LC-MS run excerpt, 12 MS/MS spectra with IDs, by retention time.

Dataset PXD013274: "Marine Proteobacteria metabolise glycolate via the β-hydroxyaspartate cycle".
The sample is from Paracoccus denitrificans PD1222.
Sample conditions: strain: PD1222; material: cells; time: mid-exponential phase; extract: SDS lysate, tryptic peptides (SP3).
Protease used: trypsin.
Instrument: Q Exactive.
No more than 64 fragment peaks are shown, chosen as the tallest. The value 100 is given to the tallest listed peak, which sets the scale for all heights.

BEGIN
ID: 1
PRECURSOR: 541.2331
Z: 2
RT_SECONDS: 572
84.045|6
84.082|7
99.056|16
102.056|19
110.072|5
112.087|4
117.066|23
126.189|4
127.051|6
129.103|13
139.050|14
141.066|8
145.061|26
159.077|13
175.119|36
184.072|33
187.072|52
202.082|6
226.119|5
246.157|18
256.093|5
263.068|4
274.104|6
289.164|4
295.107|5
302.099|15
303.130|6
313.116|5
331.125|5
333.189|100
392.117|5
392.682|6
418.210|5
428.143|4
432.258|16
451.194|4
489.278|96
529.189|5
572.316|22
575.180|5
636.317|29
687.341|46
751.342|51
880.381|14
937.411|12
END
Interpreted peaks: {"y1 +R": 175.119, "y2 +A": 246.157, "y3 +S": 333.189, "y4 +V": 432.258, "y5 +G": 489.278, "y6 +M(+15.99)": 636.317, "y7 +D": 751.342, "y8 +E": 880.381, "y9 +G": 937.411, "b2 +GS": 145.061, "b3 +G": 202.082, "b4 +E": 331.125, "y6-CH4SO": 572.316, "y7-CH4SO": 687.341, "b2-H2O": 127.051, "b3-H2O": 184.072, "b4-H2O": 313.116, "b5-H2O": 428.143, "b6-CH4SO": 529.189, "b6-H2O": 575.180, "a2": 117.066, "a4": 303.130, "int(SA-H2O)": 141.066, "int(SA)": 159.077, "int(GE)": 187.072, "int(SGE-H2O)": 256.093, "int(DM(+15.99))": 263.068, "int(SGE)": 274.104, "int(GED)": 302.099, "immonium E-H2O": 84.045, "immonium E": 102.056, "immonium R-NH3": 112.087}
Best candidate: GSGEDM(+15.99)GVSAR
Estimated confidence: 0.99
Elemental formula: C40H68N14O19S | Share of listed intensity explained: 88% | Taxon: Paracoccus denitrificans

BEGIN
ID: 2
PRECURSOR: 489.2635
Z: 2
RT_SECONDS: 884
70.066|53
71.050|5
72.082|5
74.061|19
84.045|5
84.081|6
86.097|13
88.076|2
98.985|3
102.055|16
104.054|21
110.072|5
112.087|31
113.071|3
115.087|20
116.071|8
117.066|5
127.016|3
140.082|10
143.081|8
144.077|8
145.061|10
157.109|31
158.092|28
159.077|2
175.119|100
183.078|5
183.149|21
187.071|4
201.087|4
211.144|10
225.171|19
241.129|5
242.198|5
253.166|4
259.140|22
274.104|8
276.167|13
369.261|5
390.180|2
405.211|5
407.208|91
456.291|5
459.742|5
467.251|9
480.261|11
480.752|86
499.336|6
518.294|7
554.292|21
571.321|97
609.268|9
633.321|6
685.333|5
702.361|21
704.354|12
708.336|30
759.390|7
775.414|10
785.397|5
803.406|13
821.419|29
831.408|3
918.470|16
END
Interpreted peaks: {"y1 +R": 175.119, "y2 +T": 276.167, "y3 +M": 407.208, "y5 +SD": 609.268, "y6 +V": 708.336, "y7 +I": 821.419, "b3 +RIV": 369.261, "b4 +S": 456.291, "b5 +D": 571.321, "b6 +M": 702.361, "b7 +T": 803.406, "y1-H2O": 157.109, "y1-NH3": 158.092, "y2-NH3": 259.140, "y3-NH3": 390.180, "b2-NH3": 253.166, "b5-NH3": 554.292, "b6-NH3": 685.333, "b7-H2O": 785.397, "a2": 242.198, "a7": 775.414, "prec-H2O^2": 480.261, "prec-NH3^2": 480.752, "immonium V": 72.082, "immonium T": 74.061, "immonium L/I": 86.097, "immonium M": 104.054, "immonium R-NH3": 112.087}
Best candidate: RIVSDMTR
Estimated confidence: 0.99
Elemental formula: C39H72N14O13S | Share of listed intensity explained: 69% | Taxon: Paracoccus denitrificans

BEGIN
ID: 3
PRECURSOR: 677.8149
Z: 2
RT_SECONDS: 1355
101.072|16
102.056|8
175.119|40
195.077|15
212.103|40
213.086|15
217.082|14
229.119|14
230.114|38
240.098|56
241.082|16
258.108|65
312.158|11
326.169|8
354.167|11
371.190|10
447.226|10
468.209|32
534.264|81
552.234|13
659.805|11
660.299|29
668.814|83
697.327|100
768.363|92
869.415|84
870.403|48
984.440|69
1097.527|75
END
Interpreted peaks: {"y1 +R": 175.119, "y4 +NTG": 447.226, "y5 +S": 534.264, "y6 +Y": 697.327, "y7 +A": 768.363, "y8 +T": 869.415, "y9 +D": 984.440, "y10 +L": 1097.527, "b2 +QE": 258.108, "b3 +L": 371.190, "b2-H2O": 240.098, "b2-NH3": 241.082, "b3-NH3": 354.167, "b4-H2O": 468.209, "a1": 101.072, "a2": 230.114, "prec-H2O^2": 668.814, "int(DT)": 217.082, "int(LD)": 229.119, "immonium E": 102.056}
Best candidate: QELDTAYSNTGR
Estimated confidence: 0.99
Elemental formula: C55H87N17O23 | Share of listed intensity explained: 83% | Taxon: Paracoccus denitrificans

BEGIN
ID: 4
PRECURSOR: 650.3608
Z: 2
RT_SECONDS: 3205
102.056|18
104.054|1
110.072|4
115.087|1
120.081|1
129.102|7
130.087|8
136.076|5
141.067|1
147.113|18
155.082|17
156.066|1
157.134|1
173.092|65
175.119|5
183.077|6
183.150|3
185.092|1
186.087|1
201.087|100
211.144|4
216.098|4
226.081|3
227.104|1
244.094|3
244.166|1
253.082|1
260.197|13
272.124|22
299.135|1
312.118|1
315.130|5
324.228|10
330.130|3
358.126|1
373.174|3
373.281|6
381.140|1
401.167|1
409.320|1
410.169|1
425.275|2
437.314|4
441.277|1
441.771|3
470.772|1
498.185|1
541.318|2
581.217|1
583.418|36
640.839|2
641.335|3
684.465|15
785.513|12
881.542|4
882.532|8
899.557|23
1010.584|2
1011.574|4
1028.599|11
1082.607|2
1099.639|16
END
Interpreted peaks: {"y1 +K": 147.113, "y2 +I": 260.197, "y3 +L": 373.281, "y5 +PL": 583.418, "y6 +T": 684.465, "y7 +T": 785.513, "y8 +N": 899.557, "y9 +E": 1028.599, "y10 +A": 1099.639, "b2 +AE": 201.087, "b3 +A": 272.124, "b4 +E": 401.167, "y1-H2O": 129.102, "y1-NH3": 130.087, "y8-H2O": 881.542, "y8-NH3": 882.532, "y8-H2O^2": 441.277, "y8-NH3^2": 441.771, "y9-H2O": 1010.584, "y9-NH3": 1011.574, "y10-NH3": 1082.607, "y10-H2O^2": 541.318, "b2-H2O": 183.077, "b5-NH3": 498.185, "a2": 173.092, "a4": 373.174, "int(PL-CO)": 183.150, "int(PL)": 211.144, "int(NT)": 216.098, "int(EN-H2O)": 226.081, "int(EN)": 244.094, "int(EAE-H2O)": 312.118, "int(AEN)": 315.130, "int(PLL)": 324.228, "int(EAE)": 330.130, "int(TPLL)": 425.275, "int(PLLI)": 437.314, "immonium E": 102.056}
Best candidate: AEAENTTPLLIK
Estimated confidence: 0.99
Elemental formula: C57H98N14O20 | Share of listed intensity explained: 89% | Taxon: Paracoccus denitrificans

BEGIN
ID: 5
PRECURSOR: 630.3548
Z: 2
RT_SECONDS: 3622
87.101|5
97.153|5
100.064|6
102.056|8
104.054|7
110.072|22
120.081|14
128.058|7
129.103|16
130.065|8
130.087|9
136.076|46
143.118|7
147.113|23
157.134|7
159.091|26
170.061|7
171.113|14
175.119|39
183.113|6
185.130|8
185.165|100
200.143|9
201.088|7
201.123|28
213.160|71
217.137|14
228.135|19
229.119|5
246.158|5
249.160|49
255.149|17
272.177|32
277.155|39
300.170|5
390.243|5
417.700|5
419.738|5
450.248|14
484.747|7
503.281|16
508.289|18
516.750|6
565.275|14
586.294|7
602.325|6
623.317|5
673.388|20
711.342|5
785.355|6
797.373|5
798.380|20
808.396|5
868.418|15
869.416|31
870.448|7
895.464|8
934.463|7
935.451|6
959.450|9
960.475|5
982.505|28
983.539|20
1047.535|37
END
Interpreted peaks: {"y1 +K": 147.113, "y5": 503.281, "y7 +GI": 673.388, "y9 +NM(+15.99)": 934.463, "y10 +L": 1047.535, "b2 +IV": 213.160, "y1-H2O": 129.103, "y1-NH3": 130.087, "y6-NH3^2": 300.170, "a2": 185.165, "int(GIG)": 228.135, "immonium E": 102.056, "immonium M": 104.054}
Best candidate: IVLNM(+15.99)GIGEAVK
Estimated confidence: 0.90
Elemental formula: C55H98N14O17S | Share of listed intensity explained: 33% | Taxon: Paracoccus denitrificans
Another precursor seems to contribute: LYLASSDGYLR (2+, m/z 629.33): y1 175.119, b2 277.155, y4 508.289, y5 623.317, y7 797.373, y8 868.418

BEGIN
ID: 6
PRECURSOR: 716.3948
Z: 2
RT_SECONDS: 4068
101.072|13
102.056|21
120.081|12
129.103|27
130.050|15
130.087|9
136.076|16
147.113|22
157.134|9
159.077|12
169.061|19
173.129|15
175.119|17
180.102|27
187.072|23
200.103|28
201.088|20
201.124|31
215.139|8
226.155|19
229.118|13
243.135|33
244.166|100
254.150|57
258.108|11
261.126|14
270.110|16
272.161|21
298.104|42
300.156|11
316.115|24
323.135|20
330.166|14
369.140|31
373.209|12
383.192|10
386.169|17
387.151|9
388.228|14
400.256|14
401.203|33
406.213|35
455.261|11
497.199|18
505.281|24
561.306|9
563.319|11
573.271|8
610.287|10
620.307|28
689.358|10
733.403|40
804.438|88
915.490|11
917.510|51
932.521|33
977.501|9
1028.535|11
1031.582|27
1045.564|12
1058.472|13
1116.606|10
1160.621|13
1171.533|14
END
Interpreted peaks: {"y1 +K": 147.113, "y2 +P": 244.166, "y4 +GV": 400.256, "y5 +Y": 563.319, "y9": 932.521, "y10 +V": 1031.582, "y11 +E": 1160.621, "b2 +AS": 159.077, "b3 +L": 272.161, "b4 +E": 401.203, "y1-H2O": 129.103, "y1-NH3": 130.087, "y2-H2O": 226.155, "y9-NH3": 915.490, "b3-H2O": 254.150, "b4-H2O": 383.192, "a4": 373.209, "int(SLE)": 330.166, "immonium Q": 101.072, "immonium E": 102.056, "immonium Y": 136.076}
Best candidate: ASLEVQAGLYGVPK
Estimated confidence: 0.99
Elemental formula: C65H106N16O20 | Share of listed intensity explained: 36% | Taxon: Paracoccus denitrificans
Another precursor seems to contribute: EGEAQLALDVC(+57.02)VK (2+, m/z 716.36): b2 187.072, b3 316.115, b4 387.151, y3 406.213, y4 505.281, y5 620.307, y8 917.510, y10 1116.606

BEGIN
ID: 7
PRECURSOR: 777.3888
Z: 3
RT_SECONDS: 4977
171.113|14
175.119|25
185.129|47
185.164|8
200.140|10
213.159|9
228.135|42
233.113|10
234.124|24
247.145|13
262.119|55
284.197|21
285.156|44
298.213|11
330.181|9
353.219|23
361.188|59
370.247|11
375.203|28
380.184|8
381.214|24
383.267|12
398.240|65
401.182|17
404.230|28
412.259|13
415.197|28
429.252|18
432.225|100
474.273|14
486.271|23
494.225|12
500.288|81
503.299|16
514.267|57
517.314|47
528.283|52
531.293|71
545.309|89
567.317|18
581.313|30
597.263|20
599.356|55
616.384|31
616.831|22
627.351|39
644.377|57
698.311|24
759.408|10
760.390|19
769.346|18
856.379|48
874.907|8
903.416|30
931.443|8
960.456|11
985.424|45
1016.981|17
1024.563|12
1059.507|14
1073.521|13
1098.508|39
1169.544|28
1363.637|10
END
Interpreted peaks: {"y1 +R": 175.119, "y5": 597.263, "y6 +T": 698.311, "y7 +A": 769.346, "y8 +S": 856.379, "y9 +E": 985.424, "y10 +L": 1098.508, "y11 +A": 1169.544, "y13 +GH": 1363.637, "y16^2 +HTF": 874.907, "y17^2 +G": 903.416, "y19^2 +NL": 1016.981, "y20^2 +L": 1073.521, "b2 +AL": 185.129, "b3 +L": 298.213, "b4 +N": 412.259, "b10": 1024.563, "b11^2 +H": 581.313, "b12^2 +A": 616.831, "int(NLG)": 285.156, "int(LNLG)": 398.240}
Best candidate: ALLNLGHTFGHALESATGYSDR
Estimated confidence: 0.99
Elemental formula: C102H156N30O33 | Share of listed intensity explained: 31% | Taxon: Paracoccus denitrificans

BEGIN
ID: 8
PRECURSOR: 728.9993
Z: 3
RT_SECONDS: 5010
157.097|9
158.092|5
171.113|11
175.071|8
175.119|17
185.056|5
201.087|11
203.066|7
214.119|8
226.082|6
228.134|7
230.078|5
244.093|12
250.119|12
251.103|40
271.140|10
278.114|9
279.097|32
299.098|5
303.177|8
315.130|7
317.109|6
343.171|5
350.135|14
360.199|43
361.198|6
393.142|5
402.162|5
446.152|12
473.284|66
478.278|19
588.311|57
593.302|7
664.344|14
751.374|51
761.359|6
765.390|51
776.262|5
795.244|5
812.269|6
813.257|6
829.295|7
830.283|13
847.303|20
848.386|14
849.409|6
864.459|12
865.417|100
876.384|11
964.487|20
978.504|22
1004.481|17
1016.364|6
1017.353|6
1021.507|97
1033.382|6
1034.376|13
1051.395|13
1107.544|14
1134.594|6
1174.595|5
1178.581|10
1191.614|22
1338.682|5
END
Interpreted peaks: {"y1 +R": 175.119, "y3 +GA": 303.177, "y4 +G": 360.199, "y5 +L": 473.284, "y6 +D": 588.311, "y7 +Y": 751.374, "y8 +N": 865.417, "y9 +V": 964.487, "y10 +G": 1021.507, "y11 +I": 1134.594, "y12 +G": 1191.614, "y13 +F": 1338.682, "b2 +DS": 203.066, "b3 +N": 317.109, "b4 +E": 446.152, "b8": 847.303, "b10 +FG": 1051.395, "y1-NH3": 158.092, "y4-NH3": 343.171, "y8-NH3": 848.386, "y10-NH3": 1004.481, "y12-NH3": 1174.595, "b2-H2O": 185.056, "b3-H2O": 299.098, "b8-H2O": 829.295, "b8-NH3": 830.283, "b10-H2O": 1033.382, "b10-NH3": 1034.376, "a2": 175.071, "int(GV)": 157.097, "int(GI)": 171.113, "int(VN)": 214.119, "int(NE-H2O)": 226.082, "int(GIG)": 228.134, "int(DN)": 230.078, "int(NE)": 244.093, "int(NY-CO)": 250.119, "int(YD-CO)": 251.103, "int(GVN)": 271.140, "int(NY)": 278.114, "int(YD)": 279.097, "int(NYD)": 393.142, "int(TDNA)": 402.162}
Best candidate: DSNETDNAFGIGVNYDLGGAR
Estimated confidence: 0.99
Elemental formula: C91H137N27O36 | Share of listed intensity explained: 77% | Taxon: Paracoccus denitrificans

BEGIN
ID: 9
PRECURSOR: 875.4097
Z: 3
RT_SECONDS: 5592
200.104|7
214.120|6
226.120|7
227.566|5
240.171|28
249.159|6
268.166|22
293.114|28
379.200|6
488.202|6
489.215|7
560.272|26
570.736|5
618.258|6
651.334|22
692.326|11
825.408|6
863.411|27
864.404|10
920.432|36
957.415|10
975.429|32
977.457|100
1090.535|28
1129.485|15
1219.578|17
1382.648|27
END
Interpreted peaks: {"y5": 651.334, "y7 +PD": 863.411, "y8 +G": 920.432, "y9 +G": 977.457, "y10 +L": 1090.535, "y11 +E": 1219.578, "y12 +Y": 1382.648, "y15^2 +PGI": 825.408, "b3 +AAA": 214.120, "b6 +M(+15.99)GA": 489.215, "b7 +E": 618.258, "b11": 975.429, "b13 +PG": 1129.485, "b11-H2O": 957.415, "int(AQ)": 200.104, "int(QP)": 226.120, "int(PGI)": 268.166, "int(YE)": 293.114, "int(PGIYE)": 560.272}
Best candidate: AAAM(+15.99)GAEGTAQPGIYELGGPDMLTMR
Estimated confidence: 0.90
Elemental formula: C110H178N30O38S3 | Share of listed intensity explained: 85% | Taxon: Paracoccus denitrificans

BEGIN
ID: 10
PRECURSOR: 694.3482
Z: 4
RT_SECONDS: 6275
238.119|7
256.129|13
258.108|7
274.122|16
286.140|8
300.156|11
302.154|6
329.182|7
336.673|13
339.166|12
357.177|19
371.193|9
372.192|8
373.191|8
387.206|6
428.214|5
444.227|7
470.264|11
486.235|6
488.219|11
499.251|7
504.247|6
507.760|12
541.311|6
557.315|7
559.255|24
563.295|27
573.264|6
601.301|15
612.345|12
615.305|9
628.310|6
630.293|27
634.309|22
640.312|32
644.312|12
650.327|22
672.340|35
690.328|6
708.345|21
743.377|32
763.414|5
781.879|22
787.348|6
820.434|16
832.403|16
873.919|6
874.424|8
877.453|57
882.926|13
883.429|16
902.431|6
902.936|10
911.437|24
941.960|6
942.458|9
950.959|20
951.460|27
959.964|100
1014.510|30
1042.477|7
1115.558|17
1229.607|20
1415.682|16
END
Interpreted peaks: {"y4": 563.295, "y5 +S": 650.327, "y6 +L": 763.414, "y7 +G": 820.434, "y8 +G": 877.453, "y9 +H": 1014.510, "y9^2": 507.760, "y10 +T": 1115.558, "y11 +N": 1229.607, "y11^2": 615.305, "y12 +W": 1415.682, "y12^2": 708.345, "y13^2 +F": 781.879, "y14^2 +T": 832.403, "y15^2 +T": 882.926, "y16^2 +G": 911.437, "y17^2 +P": 959.964, "y17^3": 640.312, "b3 +IAD": 300.156, "b4 +A": 371.193, "b5 +V": 470.264, "b6 +M": 601.301, "b7 +A": 672.340, "b8 +A": 743.377, "y9-NH3^2": 499.251, "y15-H2O^2": 873.919, "y16-H2O^2": 902.431, "y17-H2O^2": 950.959, "y17-NH3^2": 951.460, "int(PGT-H2O)": 238.119, "int(PGT)": 256.129, "int(ADA)": 258.108, "int(MAA)": 274.122, "int(DAV)": 286.140, "int(AVM)": 302.154, "int(ADAV)": 357.177, "int(AVMA)": 373.191, "int(MAAL)": 387.206, "int(PGTTF)": 504.247, "int(PGTTFW)": 690.328, "y15-H2O^2 M+1": 874.424, "y15^2 M+1": 883.429, "y16-H2O^2 M+1": 902.936}
Best candidate: IADAVMAALPGTTFWNTHGGLSPQYR
Estimated confidence: 0.99
Elemental formula: C125H188N34O36S | Share of listed intensity explained: 78% | Taxon: Paracoccus denitrificans

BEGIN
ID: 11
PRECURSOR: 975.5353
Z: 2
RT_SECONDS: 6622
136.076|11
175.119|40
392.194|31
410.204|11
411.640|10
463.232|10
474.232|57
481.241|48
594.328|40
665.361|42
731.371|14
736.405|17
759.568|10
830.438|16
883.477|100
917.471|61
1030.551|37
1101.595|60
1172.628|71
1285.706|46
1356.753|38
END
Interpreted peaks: {"y1 +R": 175.119, "y4 +PSD": 474.232, "y7 +SGL": 731.371, "y8 +V": 830.438, "y9 +S": 917.471, "y10 +L": 1030.551, "y11 +A": 1101.595, "y12 +A": 1172.628, "y13 +L": 1285.706, "y14 +A": 1356.753, "y19^2": 883.477, "b7": 594.328, "b8 +A": 665.361, "int(PGPSA)": 410.204, "int(PGPSAA)": 481.241}
Best candidate: ALPGPSAALAALSVSGLPSDR
Estimated confidence: 0.99
Elemental formula: C85H144N24O28 | Share of listed intensity explained: 88% | Taxon: Paracoccus denitrificans

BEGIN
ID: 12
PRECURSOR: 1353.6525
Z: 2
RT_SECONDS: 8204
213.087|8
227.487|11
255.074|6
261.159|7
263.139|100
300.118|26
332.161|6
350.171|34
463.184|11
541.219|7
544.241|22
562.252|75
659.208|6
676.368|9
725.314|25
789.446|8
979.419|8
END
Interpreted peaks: {"y2 +PF": 263.139, "y3 +S": 350.171, "y5 +PD": 562.252, "y6 +Y": 725.314, "b2 +FI": 261.159, "b6": 676.368, "b7 +L": 789.446, "y3-H2O": 332.161, "y5-H2O": 544.241, "int(PD)": 213.087, "int(PDS)": 300.118, "int(YPDS)": 463.184}
Best candidate: FIISSQLITPENAEQFYYPDSPF
Estimated confidence: 0.90
Elemental formula: C128H180N26O39 | Share of listed intensity explained: 90% | Taxon: Paracoccus denitrificans